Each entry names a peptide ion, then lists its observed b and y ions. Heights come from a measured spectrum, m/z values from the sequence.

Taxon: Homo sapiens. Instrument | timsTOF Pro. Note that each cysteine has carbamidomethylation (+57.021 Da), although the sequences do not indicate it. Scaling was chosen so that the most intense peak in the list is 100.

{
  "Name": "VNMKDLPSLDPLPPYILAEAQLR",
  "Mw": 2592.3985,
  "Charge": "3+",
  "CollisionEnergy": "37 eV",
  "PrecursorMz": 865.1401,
  "ms2": [[473.2541, 36.7, "b4"], [557.2841, 25.1, "b10²⁺"], [587.3350, 52.2, "y10²⁺"], [588.2810, 20.3, "b5"], [605.8105, 57.5, "b11²⁺"], [635.8613, 100.0, "y11²⁺"], [701.3651, 14.5, "b6"], [740.9297, 44.4, "y13²⁺"], [800.4625, 23.2, "y7"], [954.0210, 29.0, "b17²⁺"], [1113.5609, 16.9, "b10"], [1173.6626, 18.8, "y10"], [1270.7155, 29.5, "y11"], [1323.6978, 15.5, "b12"], [1595.8792, 4.3, "y14"]]
}

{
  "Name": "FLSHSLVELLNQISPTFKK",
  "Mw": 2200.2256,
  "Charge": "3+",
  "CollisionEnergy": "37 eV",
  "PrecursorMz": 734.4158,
  "ms2": [[422.2762, 62.6, "y3"], [457.2425, 51.3, "b8²⁺"], [531.8007, 100.0, "y9²⁺"], [620.3766, 46.0, "y5"], [627.3481, 47.3, "b11²⁺"], [691.3774, 52.7, "b12²⁺"], [707.4086, 96.7, "y6"], [784.4352, 33.3, "b7"], [820.4927, 34.7, "y7"], [858.9984, 39.3, "y15²⁺"], [913.4778, 32.0, "b8"], [1026.5619, 23.3, "b9"], [1027.5858, 24.0, "y18²⁺"], [1062.5942, 28.7, "y9"], [1139.6459, 13.3, "b10"]]
}

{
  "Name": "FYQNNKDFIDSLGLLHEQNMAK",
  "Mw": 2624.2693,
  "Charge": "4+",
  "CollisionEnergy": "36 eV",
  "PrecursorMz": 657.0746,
  "ms2": [[429.2003, 43.9, "y7²⁺"], [439.1976, 16.9, "b3"], [463.2333, 43.9, "y4"], [529.2405, 13.2, "b8²⁺"], [570.7952, 65.1, "y10²⁺"], [591.2919, 27.0, "y5"], [627.3372, 61.4, "y11²⁺"], [667.2834, 10.1, "b5"], [670.8532, 44.4, "y12²⁺"], [720.3345, 100.0, "y6"], [728.3666, 19.0, "y13²⁺"], [784.9087, 58.7, "y14²⁺"], [857.3934, 32.8, "y7"], [858.4429, 5.3, "y15²⁺"], [910.4053, 26.5, "b7"], [970.4775, 22.2, "y8"], [1057.4738, 41.8, "b8"], [1083.5615, 28.6, "y9"], [1140.5830, 26.5, "y10"], [1340.6991, 20.1, "y12"]]
}

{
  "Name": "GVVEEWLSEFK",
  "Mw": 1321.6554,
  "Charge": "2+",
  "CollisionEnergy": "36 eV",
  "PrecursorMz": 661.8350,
  "ms2": [[294.1812, 88.8, "y2"], [385.2082, 65.5, "b4"], [423.2238, 59.5, "y3"], [510.2558, 56.9, "y4"], [623.3399, 46.6, "y5"], [809.4192, 60.4, "y6"], [813.4141, 26.7, "b7"], [938.4618, 100.0, "y7"], [1067.5044, 29.3, "y8"], [1166.5729, 81.9, "y9"]]
}

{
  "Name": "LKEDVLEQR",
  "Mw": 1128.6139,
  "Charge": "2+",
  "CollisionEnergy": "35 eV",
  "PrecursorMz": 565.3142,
  "ms2": [[486.2558, 100.0, "b4"], [545.3042, 57.7, "y4"], [644.3726, 51.0, "y5"], [759.3995, 72.1, "y6"], [888.4421, 62.5, "y7"]]
}

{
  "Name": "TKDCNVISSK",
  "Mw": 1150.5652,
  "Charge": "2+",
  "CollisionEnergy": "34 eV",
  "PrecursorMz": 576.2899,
  "ms2": [[234.1448, 50.6, "y2"], [321.1768, 100.0, "y3"], [434.2609, 36.1, "y4"], [718.3188, 32.6, "b6"], [807.4029, 24.0, "y7"], [831.4029, 87.9, "b7"], [918.4349, 38.8, "b8"], [1005.4670, 33.6, "b9"], [1050.5248, 7.2, "y9"]]
}

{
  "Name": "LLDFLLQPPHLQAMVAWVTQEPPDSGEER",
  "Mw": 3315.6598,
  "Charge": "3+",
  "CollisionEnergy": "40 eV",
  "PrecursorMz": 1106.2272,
  "ms2": [[342.2024, 65.3, "b3"], [443.6987, 95.8, "y8²⁺"], [489.2708, 59.5, "b4"], [490.2256, 98.3, "y4"], [577.2576, 44.6, "y5"], [602.3548, 52.9, "b5"], [622.7731, 71.9, "y11²⁺"], [843.4975, 58.7, "b7"], [886.3901, 100.0, "y8"], [894.4975, 14.9, "b16²⁺"], [915.9200, 68.6, "y16²⁺"], [987.5371, 85.1, "b17²⁺"], [1015.4327, 31.4, "y9"], [1015.4678, 38.0, "y18²⁺"], [1037.0713, 55.4, "b18²⁺"], [1143.4913, 63.6, "y10"], [1216.1458, 48.8, "b21²⁺"], [1237.5920, 29.8, "y22²⁺"], [1264.6721, 90.1, "b22²⁺"]]
}

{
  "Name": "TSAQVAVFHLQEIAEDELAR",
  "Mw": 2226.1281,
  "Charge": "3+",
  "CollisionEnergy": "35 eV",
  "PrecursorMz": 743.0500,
  "ms2": [[388.1827, 33.2, "b4"], [471.2456, 39.5, "b9²⁺"], [487.2511, 41.5, "b5"], [558.2882, 17.1, "b6"], [603.3097, 23.9, "y5"], [656.3383, 50.7, "b12²⁺"], [712.3624, 74.2, "y12²⁺"], [712.8802, 57.1, "b13²⁺"], [732.3522, 27.8, "y6"], [785.8967, 45.8, "y13²⁺"], [803.3893, 61.5, "y7"], [835.4308, 62.9, "y14²⁺"], [870.9494, 100.0, "y15²⁺"], [916.4734, 19.5, "y8"], [920.4836, 41.0, "y16²⁺"], [941.4839, 30.2, "b9"], [984.5129, 35.1, "y17²⁺"], [1020.0314, 63.9, "y18²⁺"], [1045.5160, 13.2, "y9"], [1063.5475, 49.8, "y19²⁺"], [1173.5746, 21.0, "y10"]]
}

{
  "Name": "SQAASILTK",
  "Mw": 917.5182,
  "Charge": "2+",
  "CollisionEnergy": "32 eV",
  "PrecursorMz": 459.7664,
  "ms2": [[216.0979, 100.0, "b2"], [248.1605, 79.5, "y2"], [287.1350, 76.1, "b3"], [361.2445, 53.9, "y3"], [474.3286, 80.3, "y4"], [561.3607, 59.0, "y5"], [632.3978, 76.1, "y6"], [703.4349, 59.8, "y7"]]
}

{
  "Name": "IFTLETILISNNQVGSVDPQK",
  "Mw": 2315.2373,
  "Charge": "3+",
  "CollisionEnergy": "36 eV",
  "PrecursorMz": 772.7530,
  "ms2": [[372.2242, 92.2, "y3"], [487.2511, 70.0, "y4"], [586.3195, 65.6, "y5"], [593.2966, 66.7, "y11²⁺"], [693.3546, 71.1, "y13²⁺"], [730.3730, 92.2, "y7"], [749.8966, 100.0, "y14²⁺"], [818.4658, 67.8, "b7"], [931.5499, 78.9, "b8"], [1044.6339, 51.1, "b9"], [1071.5430, 62.2, "y10"], [1272.6179, 32.2, "y12"]]
}

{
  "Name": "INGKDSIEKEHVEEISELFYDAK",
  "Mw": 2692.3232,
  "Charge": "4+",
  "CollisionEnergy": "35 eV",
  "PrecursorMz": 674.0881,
  "ms2": [[285.1557, 44.7, "b3"], [333.1768, 22.2, "y3"], [496.2402, 100.0, "y4"], [615.3097, 26.3, "b6"], [626.3200, 25.9, "b11²⁺"], [643.3086, 41.3, "y5"], [675.8542, 32.8, "b12²⁺"], [740.3755, 19.8, "b13²⁺"], [756.3926, 13.3, "y6"], [804.8969, 37.2, "b14²⁺"], [861.4388, 15.0, "b15²⁺"], [885.4352, 32.8, "y7"], [918.9543, 28.7, "y15²⁺"], [969.4762, 28.3, "b17²⁺"], [972.4673, 28.3, "y8"], [1026.0182, 21.5, "b18²⁺"]]
}

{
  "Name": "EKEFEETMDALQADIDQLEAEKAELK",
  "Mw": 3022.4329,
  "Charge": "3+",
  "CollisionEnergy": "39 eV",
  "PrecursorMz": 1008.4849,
  "ms2": [[579.8219, 60.2, "y10²⁺"], [637.3353, 73.1, "y11²⁺"], [663.2985, 100.0, "b5"], [717.4141, 73.1, "y6"], [726.3216, 97.2, "b12²⁺"], [761.8401, 92.6, "b13²⁺"], [917.4938, 62.9, "y8"], [1024.4292, 83.3, "b8"], [1139.4562, 45.4, "b9"], [1323.5773, 62.1, "b11"], [1386.7474, 53.7, "y12"]]
}

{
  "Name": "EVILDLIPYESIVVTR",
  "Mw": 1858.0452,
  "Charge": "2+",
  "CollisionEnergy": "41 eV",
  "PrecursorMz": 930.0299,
  "ms2": [[342.2024, 57.4, "b3"], [375.2350, 55.1, "y3"], [455.2864, 72.8, "b4"], [474.3035, 54.4, "y4"], [570.3134, 69.9, "b5"], [674.4196, 86.8, "y6"], [683.3974, 79.4, "b6"], [796.4815, 23.5, "b7"], [1063.5782, 100.0, "y9"], [1176.6624, 41.2, "y10"], [1404.7733, 33.8, "y12"]]
}

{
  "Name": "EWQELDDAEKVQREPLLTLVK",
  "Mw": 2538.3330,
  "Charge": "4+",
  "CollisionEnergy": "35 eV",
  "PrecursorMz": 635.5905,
  "ms2": [[598.8717, 85.2, "y10²⁺"], [648.4059, 66.9, "y11²⁺"], [712.4534, 100.0, "y12²⁺"], [776.9747, 53.0, "y13²⁺"], [783.5339, 66.1, "y7"], [812.4932, 53.9, "y14²⁺"], [870.0067, 96.5, "y15²⁺"], [912.5764, 46.9, "y8"], [984.0622, 52.2, "y17²⁺"]]
}